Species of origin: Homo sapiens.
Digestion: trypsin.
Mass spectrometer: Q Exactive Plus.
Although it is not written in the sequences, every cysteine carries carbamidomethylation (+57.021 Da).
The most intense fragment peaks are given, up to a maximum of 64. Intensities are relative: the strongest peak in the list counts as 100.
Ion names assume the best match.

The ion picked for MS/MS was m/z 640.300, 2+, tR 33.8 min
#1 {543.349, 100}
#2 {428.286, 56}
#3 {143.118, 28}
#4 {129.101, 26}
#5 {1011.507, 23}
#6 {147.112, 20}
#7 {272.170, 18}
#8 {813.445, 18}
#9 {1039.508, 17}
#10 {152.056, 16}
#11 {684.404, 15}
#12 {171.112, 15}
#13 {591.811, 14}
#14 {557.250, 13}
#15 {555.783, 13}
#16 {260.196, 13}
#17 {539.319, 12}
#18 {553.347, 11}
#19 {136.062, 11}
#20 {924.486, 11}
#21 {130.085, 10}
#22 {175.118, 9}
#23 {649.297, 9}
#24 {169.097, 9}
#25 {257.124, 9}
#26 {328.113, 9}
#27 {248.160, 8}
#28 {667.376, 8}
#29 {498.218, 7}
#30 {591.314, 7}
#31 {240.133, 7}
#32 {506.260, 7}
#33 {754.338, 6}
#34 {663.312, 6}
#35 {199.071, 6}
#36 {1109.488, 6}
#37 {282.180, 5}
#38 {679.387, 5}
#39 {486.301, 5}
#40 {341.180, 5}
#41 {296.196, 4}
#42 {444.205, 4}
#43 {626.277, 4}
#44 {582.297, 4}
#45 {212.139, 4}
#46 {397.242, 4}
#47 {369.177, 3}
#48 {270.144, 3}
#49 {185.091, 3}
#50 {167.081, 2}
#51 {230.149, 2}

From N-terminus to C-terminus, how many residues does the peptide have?
The peptide is 11 residues long.

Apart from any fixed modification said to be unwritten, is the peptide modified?
Yes, phosphorylation on S3.

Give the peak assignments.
{"147.112": "y1 +K", "260.196": "y2 +L", "428.286": "y4 +PA", "684.404": "y6 +QQ", "813.445": "y7 +E", "1109.488": "y9 +S[Phospho]E", "171.112": "b2 +AV", "129.101": "y1-H2O", "130.085": "y1-NH3", "539.319": "y5-NH3", "667.376": "y6-NH3", "924.486": "y8-H2O", "1011.507": "y9-H3PO4", "506.260": "y9-H3PO4++", "240.133": "b3-H3PO4", "369.177": "b4-H3PO4", "498.218": "b5-H3PO4", "626.277": "b6-H3PO4", "754.338": "b7-H3PO4", "143.118": "a2", "591.314": "p-H3PO4++", "169.097": "int PA", "257.124": "int QQ", "282.180": "int PAL"}

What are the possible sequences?
#1 AVS[Phospho]EEQQPALK [high]

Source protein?
ATP-binding cassette sub-family F member 1 (ABCF1, Q8NE71), residues 164 to 174.

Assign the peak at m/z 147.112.
The peak at m/z 147.112 is the ion y1, which here means the last residue (K), charge 1+.

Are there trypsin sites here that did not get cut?
It has none.

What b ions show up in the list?
b2.